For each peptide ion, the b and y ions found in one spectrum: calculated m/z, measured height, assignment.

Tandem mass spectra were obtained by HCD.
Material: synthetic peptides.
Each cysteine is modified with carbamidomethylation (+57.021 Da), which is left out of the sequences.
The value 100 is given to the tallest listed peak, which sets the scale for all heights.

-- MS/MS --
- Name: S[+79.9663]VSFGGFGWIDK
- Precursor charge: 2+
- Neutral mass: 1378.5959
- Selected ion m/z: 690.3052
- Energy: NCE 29
     peak_mz       height          ion
     147.113           15           y1
     262.140           31           y2
     267.074           14           b2
     354.106           11           b3
     561.303            7           y4
     618.325           19           y5
     765.393           11           y6
     822.414           24           y7
     879.436          100           y8
    1026.504           35           y9
    1113.536           41          y10

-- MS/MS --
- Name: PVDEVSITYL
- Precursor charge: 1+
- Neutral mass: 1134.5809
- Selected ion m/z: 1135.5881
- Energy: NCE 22
     peak_mz       height          ion
     312.155           11           b3
     441.198           35           b4
     540.266          100           b5
     627.298           68           b6
     740.383           68           b7
     841.430           97           b8
    1004.494           69           b9

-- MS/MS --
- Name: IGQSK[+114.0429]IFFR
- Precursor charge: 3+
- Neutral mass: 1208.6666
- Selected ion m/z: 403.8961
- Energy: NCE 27
     peak_mz       height          ion
     171.113            8           b2
     175.119           14           y1
     235.132            3         y3²⁺
     291.674            2         y4²⁺
     299.171            8           b3
     314.674            2         b5²⁺
     322.187           30           y2
     386.203            5           b4
     412.742            5         y5²⁺
     456.259            8         y6²⁺
     469.256          100           y3
     520.288           13         y7²⁺
     548.799           11         y8²⁺
     582.340           50           y4
     628.341           15           b5
     741.425            3           b6
     824.478            6           y5
     911.510           18           y6

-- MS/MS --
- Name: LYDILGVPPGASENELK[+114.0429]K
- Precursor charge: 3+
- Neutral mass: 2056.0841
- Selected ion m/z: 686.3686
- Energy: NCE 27
     peak_mz       height          ion
     147.113            1           y1
     277.155            4           b2
     389.251            1           y2
     392.182           15           b3
     505.266            6           b4
     593.807            4        y10²⁺
     618.350            2           b5
     642.333          100        y11²⁺
     675.371            2           b6
     691.867            2        y12²⁺
     720.378            2        y13²⁺
     745.420            2           y5
     774.440            3           b7
     776.920            3        y14²⁺
     961.495            2           y7
    1089.553            2           y9
    1186.606            5          y10
    1283.659           10          y11

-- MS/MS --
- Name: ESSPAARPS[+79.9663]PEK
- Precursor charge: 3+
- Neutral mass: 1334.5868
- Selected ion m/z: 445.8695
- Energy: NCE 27
     peak_mz       height          ion
     147.113           12           y1
     217.082            9           b2
     319.133            3         y5²⁺
     373.208           16           y3
     397.184            4         y6²⁺
     432.702           21         y7²⁺
     468.221           33         y8²⁺
     516.747          100         y9²⁺
     560.263           26        y10²⁺
     603.779           10        y11²⁺
     637.259            5           y5

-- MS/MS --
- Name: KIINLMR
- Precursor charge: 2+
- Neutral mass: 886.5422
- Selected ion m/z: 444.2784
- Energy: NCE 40
     peak_mz       height          ion
     175.119           85           y1
     242.186            4           b2
     306.159            7           y2
     419.243            9           y3
     533.286           33           y4
     646.370          100           y5
     759.455           46           y6

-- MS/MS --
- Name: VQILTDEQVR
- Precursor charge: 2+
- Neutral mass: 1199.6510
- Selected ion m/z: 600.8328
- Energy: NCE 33
     peak_mz       height          ion
     175.119            7           y1
     228.134          100           b2
     274.187            2           y2
     341.218           20           b3
     402.246            5           y3
     531.289           20           y4
     646.315           12           y5
     747.363           40           y6
     860.447           51           y7
     973.531           65           y8

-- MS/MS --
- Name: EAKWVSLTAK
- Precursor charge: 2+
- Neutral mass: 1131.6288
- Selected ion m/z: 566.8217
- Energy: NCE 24
     peak_mz       height          ion
     147.113           18           y1
     218.150           14           y2
     319.198           14           y3
     329.182           14           b3
     432.282            9           y4
     466.782           73         y8²⁺
     502.300           45         y9²⁺
     515.261           18           b4
     519.314           45           y5
     614.330            9           b5
     618.382           73           y6
     804.461          100           y7
     932.556           14           y8
     986.531            5           b9